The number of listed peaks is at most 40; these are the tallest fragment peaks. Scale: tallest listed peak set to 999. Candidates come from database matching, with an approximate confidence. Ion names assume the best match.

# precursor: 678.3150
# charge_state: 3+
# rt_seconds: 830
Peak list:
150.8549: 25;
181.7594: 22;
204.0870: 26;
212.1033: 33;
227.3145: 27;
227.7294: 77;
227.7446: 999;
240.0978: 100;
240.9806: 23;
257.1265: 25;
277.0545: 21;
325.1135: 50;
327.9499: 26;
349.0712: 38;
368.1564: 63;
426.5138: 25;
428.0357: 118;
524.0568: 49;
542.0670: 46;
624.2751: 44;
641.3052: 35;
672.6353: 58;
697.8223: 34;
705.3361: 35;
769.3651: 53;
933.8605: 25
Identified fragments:
| m/z | ion |
|---|---|
| 769.3651 | y6 |
| 641.3052 | y10 2+ |
| 705.3361 | y11 2+ |
| 240.0978 | b2 |
| 368.1564 | b3 |
| 624.2751 | b5 |
| 212.1033 | a2 |
| 672.6353 | precursor-NH3 3+ |
Shortlist:
- (-17.03)-QQQQQQQQQQHQQSNR: 90%
Mods: cyclisation to pyroglutamate on the N-terminus; Precursor mass error: +0.6 ppm; Bonds covered: 5 of 15; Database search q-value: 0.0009; Observed mass: 2031.923 Da; Order not shown by the fragments: Q1-Q2, H11-R16

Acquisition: Peptides were generated by digestion with trypsin. Tandem mass spectra were obtained by HCD.